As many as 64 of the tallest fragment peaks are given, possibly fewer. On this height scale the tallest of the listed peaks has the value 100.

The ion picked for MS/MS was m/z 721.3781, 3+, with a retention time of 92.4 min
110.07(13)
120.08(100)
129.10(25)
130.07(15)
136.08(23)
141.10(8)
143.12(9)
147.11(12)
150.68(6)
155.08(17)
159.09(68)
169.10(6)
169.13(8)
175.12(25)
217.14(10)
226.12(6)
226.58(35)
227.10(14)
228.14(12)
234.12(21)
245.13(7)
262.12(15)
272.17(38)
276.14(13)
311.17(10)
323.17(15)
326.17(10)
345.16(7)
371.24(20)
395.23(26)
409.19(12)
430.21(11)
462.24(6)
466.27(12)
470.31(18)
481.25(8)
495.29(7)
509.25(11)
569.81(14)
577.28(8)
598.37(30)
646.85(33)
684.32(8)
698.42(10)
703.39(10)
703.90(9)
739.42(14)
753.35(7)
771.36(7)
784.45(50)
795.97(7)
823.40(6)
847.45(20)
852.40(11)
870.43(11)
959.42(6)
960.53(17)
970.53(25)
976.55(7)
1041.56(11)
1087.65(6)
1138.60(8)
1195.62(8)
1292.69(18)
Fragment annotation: {"y1": 175.12, "y2": 272.17, "y3": 371.24, "y4": 470.31, "y5": 598.37, "y6": 784.45, "y7": 970.53, "y8": 1041.56, "y9": 1138.60, "y9^2+": 569.81, "y10": 1195.62, "y11": 1292.69, "y11^2+": 646.85, "b2": 262.12, "b3": 409.19, "b5": 684.32, "b6": 771.36, "b7": 870.43, "b6-18": 753.35, "b7-18": 852.40, "a2": 234.12, "int(PA-28)": 141.10, "int(PG)": 155.08, "int(PA)": 169.10, "int(GPA)": 226.12, "int(QV)": 228.14, "int(FQ)": 276.14, "int(PGPA)": 323.17, "immonium F": 120.08, "immonium W": 159.09}
Assignment: NFFQFSVPGPAWWQVVPR (confidence 0.99)
Modifications: none
Elemental formula: C107H144N26O23
Theoretical neutral mass: 2161.0898 Da
Precursor error: +10.5 ppm
Explained intensity: 61%
Bond coverage: 15 of 17
Observed mass: 2161.112 Da
Order taken from the database: N1-F2, Q4-F5

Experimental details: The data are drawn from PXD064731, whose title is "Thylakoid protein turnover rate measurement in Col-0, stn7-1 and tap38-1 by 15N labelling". The sample derives from Arabidopsis thaliana. Conditions of this sample: strain: Col-0; genotype: wild type; treatment: 15N metabolic labelling. The enzyme used for digestion was trypsin. Which instrument and fragmentation? Orbitrap Exploris 240 and HCD.